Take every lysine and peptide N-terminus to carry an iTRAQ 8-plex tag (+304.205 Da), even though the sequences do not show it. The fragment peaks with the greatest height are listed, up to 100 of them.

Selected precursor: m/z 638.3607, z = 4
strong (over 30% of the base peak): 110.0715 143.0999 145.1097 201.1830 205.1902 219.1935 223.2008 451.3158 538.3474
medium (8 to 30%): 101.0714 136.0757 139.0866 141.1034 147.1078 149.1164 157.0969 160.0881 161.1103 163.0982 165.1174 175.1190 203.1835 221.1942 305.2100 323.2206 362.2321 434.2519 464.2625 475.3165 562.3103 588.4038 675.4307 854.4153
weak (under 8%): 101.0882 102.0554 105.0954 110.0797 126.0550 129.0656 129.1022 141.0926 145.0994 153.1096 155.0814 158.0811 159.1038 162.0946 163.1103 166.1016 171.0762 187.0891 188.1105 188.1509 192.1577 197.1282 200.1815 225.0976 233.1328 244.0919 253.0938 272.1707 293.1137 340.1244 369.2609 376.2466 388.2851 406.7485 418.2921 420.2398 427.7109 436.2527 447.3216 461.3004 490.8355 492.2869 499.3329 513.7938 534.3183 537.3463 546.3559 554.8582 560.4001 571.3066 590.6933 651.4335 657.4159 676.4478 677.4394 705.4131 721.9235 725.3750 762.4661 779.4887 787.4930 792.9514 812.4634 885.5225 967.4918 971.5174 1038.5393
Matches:
1) GLLSHDVDADDQPKK (99%)
Formula: C90[13C]21H184N29[15N]3O35
Precursor error: -3.2 ppm
Cleavages seen: 11 of 14
Measured neutral mass: 2549.414 Da
Assigned peaks: 101.07 is imm Q; 110.07 is imm H; 305.21 is cleaved tag; 362.23 is b1; 406.75 is b5 2+; 447.32 is a2; 451.32 is y1; 464.26 is b6 2+; 475.32 is b2; 490.84 is y3 2+; 513.79 is b7 2+; 546.36 is y4-NH3 2+; 554.86 is y4 2+; 560.40 is a3; 562.31 is b8-H2O 2+; 571.31 is b8 2+; 588.40 is b3; 657.42 is b4-H2O; 675.43 is b4; 705.41 is y7 2+; 812.46 is y9 2+

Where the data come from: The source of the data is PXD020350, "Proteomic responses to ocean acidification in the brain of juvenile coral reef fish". Taxon: Acanthochromis polyacanthus. Protein digestion was performed with trypsin. The mass spectrometer was Q Exactive HF.